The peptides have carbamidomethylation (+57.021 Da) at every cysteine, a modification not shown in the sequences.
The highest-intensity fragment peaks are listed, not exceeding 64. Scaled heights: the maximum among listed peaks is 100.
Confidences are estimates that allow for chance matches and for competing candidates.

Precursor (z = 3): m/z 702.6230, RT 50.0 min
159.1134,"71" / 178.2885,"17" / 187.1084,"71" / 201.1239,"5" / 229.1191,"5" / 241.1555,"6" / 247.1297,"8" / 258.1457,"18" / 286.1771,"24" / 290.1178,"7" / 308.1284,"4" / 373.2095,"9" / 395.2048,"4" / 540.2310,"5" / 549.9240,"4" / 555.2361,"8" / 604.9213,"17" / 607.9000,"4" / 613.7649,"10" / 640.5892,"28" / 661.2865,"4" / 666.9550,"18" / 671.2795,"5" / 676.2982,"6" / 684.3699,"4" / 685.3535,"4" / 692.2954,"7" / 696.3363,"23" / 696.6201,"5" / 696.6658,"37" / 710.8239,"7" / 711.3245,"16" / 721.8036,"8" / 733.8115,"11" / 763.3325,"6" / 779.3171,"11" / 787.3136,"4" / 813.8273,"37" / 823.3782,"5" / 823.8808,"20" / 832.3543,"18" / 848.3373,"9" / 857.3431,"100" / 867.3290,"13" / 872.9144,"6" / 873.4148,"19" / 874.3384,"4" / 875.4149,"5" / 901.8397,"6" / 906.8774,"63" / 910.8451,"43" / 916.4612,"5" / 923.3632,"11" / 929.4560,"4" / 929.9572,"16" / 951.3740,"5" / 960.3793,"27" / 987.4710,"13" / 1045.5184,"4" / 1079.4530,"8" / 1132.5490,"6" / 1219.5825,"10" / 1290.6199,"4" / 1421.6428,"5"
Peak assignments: -
Likeliest peptide: not identified
Measured neutral mass: 2104.847 Da

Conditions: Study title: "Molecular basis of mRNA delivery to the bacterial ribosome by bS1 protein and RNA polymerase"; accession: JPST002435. Biological source: Escherichia coli. Conditions of this sample: fraction: peptide SEC fraction 10. The proteins were cleaved with trypsin. Instrument and fragmentation method: Orbitrap Fusion Lumos, HCD.